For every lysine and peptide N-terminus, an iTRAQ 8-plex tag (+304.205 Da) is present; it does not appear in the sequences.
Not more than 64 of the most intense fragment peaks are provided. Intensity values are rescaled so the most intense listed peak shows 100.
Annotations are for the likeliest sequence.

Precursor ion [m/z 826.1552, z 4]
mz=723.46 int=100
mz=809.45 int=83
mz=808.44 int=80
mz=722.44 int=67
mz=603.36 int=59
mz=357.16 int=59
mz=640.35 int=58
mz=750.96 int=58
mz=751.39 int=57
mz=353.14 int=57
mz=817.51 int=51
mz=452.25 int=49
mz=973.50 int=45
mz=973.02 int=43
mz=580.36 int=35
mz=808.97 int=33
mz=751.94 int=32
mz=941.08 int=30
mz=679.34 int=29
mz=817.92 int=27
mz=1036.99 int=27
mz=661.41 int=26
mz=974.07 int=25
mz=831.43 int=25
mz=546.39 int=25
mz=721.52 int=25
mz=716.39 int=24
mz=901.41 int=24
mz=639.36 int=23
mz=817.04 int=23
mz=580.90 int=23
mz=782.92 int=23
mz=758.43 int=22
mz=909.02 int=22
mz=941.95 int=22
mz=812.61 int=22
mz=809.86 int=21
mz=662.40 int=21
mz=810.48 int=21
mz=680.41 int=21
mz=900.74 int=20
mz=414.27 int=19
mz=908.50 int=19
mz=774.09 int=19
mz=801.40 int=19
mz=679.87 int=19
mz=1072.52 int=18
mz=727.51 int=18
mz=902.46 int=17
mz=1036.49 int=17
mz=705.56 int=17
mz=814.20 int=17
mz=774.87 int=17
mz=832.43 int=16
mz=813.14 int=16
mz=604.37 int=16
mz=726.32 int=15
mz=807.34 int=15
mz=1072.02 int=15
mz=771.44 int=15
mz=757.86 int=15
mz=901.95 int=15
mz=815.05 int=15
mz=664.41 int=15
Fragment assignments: y6+ or b2+ 546.39, y7+ 603.36, y7+ M+1 604.37, y15++ 679.34, y8+ 716.39, b12++ 750.96, b5+ 801.40, y17++ 817.51, y9+ 831.43, y9+ M+1 832.43, y19++ 901.41, b15++ 908.50, b16++ 973.02, y22++ 1036.49, y23++ 1072.02
Top hit: LQAALDNEAGGRPAM[Oxidation]EPGN[Deamidated]GSLDLGGDAAGR
P(correct): 70%
Also possible: none found
Precursor neutral mass: 3300.592 Da

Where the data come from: The sample originates from Rattus norvegicus. Sample details: strain: Sprague Dawley; material: primary neonatal cardiomyocytes; treatment: anti-Flag immunoprecipitation; medium: DMEM/F12 with 10% fetal bovine serum; mixed conditions: 3 Flag-MEF2A transfected and 3 non-transfected control IPs. The digesting enzyme was trypsin. Instrument: Orbitrap Fusion (fragmentation by CID). Fragments were measured at unit resolution, so match them within 0.5 m/z.